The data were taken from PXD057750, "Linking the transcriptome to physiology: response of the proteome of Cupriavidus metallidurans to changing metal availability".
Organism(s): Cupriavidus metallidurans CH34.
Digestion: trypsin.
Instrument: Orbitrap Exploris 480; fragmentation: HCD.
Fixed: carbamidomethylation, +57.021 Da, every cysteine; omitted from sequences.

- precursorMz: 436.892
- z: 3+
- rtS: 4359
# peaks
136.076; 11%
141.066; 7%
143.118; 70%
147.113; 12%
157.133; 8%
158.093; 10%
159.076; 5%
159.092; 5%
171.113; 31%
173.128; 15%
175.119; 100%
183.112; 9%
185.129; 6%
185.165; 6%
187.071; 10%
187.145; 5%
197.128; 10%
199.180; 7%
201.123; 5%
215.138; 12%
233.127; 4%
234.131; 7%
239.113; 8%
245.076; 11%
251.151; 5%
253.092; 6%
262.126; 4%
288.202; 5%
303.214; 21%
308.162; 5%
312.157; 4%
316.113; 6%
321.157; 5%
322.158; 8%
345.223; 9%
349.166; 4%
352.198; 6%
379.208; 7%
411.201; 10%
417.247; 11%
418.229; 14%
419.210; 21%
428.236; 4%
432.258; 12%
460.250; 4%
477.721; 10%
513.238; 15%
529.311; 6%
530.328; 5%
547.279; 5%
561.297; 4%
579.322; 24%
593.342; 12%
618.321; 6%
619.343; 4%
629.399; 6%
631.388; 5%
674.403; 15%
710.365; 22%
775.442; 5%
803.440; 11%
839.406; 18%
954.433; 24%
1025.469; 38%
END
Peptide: LGIADEMFEKR
Est. probability: 0.99
Molecular formula: C57H93N15O18S
Calculated mass: 1307.6544 Da
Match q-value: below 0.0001
Protein match: Lon protease (lon, Q1LM64)
Residues: 654-664
Organism: Cupriavidus metallidurans
Stretches of unproven order: L1-G2
Peak assignments: a_2 (143.12) | internal IA-CO (157.13) | y_1-NH3 (158.09) | internal AD-CO (159.08) | b_2 (171.11) | y_1 (175.12) | internal IA (185.13) | internal AD (187.07) | internal DE (245.08) | y_2 (303.21) | internal ADE (316.11) | y_6-H2O²⁺ (411.20) | y_3 (432.26) | y_7²⁺ (477.72) | y_8²⁺ (513.24) | y_4 (579.32) | y_5 (710.37) | y_6 (839.41) | y_7 (954.43) | y_8 (1025.47)